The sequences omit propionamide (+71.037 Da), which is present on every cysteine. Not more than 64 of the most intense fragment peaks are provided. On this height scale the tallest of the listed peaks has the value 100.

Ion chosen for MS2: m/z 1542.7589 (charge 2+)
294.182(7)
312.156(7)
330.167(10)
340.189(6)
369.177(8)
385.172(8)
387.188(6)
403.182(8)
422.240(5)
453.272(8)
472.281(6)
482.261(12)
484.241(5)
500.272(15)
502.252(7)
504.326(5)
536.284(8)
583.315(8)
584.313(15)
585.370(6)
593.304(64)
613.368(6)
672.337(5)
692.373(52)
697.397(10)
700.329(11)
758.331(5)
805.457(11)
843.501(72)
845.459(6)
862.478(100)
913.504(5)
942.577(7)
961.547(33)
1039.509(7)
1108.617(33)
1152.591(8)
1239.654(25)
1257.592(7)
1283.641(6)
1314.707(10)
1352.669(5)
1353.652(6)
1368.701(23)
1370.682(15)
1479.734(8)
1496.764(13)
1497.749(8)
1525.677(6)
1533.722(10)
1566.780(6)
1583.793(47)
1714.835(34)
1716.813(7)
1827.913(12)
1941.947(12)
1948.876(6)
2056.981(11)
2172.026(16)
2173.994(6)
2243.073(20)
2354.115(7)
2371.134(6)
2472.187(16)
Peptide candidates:
1. LSELGITQADDNLMSQEMFVGIVGNQFK (secure)
Chemical formula: C134H214N34O45S2
Theoretical neutral mass: 3083.4944 Da
Share of listed intensity explained: 70%
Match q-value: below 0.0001
From protein: SHC SH2 domain-binding protein 1 (SHCBP1, Q8NEM2)
Measured neutral mass: 3083.503 Da
Stretches of unproven order: L1-E3, L4-G5, F27-K28
Fragment assignments: 294.182 y2 | 312.156 b3-18 | 330.167 b3 | 387.188 internal-SELG | 422.240 y3 | 482.261 b5-18 | 500.272 b5 | 536.284 y4 | 593.304 y5 | 692.373 y6 | 805.457 y7 | 845.459 y8-17 | 862.478 y8 | 913.504 b9 | 961.547 y9 | 1108.617 y10 | 1239.654 y11 | 1257.592 b12 | 1352.669 b13-18 | 1353.652 b13-17 | 1368.701 y12 | 1370.682 b13 | 1479.734 y13-17 | 1496.764 y13 | 1566.780 y14-17 | 1583.793 y14 | 1714.835 y15 | 1716.813 b16 | 1827.913 y16 | 1941.947 y17 | 2056.981 y18 | 2172.026 y19 | 2243.073 y20 | 2371.134 y21 | 2472.187 y22

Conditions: Species: Homo sapiens. Peptides were produced with trypsin as the protease. The mass spectrometer used was Q Exactive HF, with HCD as the fragmentation method.